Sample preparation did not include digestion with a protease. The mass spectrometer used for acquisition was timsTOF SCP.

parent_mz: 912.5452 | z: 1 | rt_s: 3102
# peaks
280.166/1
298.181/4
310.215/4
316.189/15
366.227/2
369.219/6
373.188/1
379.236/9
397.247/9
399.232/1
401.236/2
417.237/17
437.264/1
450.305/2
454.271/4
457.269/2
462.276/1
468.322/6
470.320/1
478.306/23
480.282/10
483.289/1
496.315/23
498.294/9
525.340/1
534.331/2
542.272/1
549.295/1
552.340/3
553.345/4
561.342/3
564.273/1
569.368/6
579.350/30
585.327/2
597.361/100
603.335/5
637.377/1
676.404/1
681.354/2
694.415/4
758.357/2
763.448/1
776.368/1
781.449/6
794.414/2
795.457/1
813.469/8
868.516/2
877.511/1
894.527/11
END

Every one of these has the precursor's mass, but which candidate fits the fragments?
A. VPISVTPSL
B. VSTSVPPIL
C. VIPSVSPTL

Option A. Matched b and y ions per candidate: 10 for A, 2 for B and 7 for C.

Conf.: 99%
Assigned peaks:
597.36 → b6+
579.35 → b6-H2O+
478.31 → b5-H2O+
496.32 → b5+
417.24 → y4+
316.19 → y3+
894.53 → p-H2O+
397.25 → b4+
498.29 → y5-H2O+
379.24 → b4-H2O+
813.47 → y8+
781.45 → b8+
569.37 → a6+
468.32 → a5+
603.34 → y6+
298.18 → y3-H2O+
310.22 → b3+
694.42 → b7+
401.24 → ISVT internal
585.33 → y6-H2O+
676.40 → b7-H2O+
399.23 → y4-H2O+
795.46 → y8-H2O+
763.45 → b8-H2O+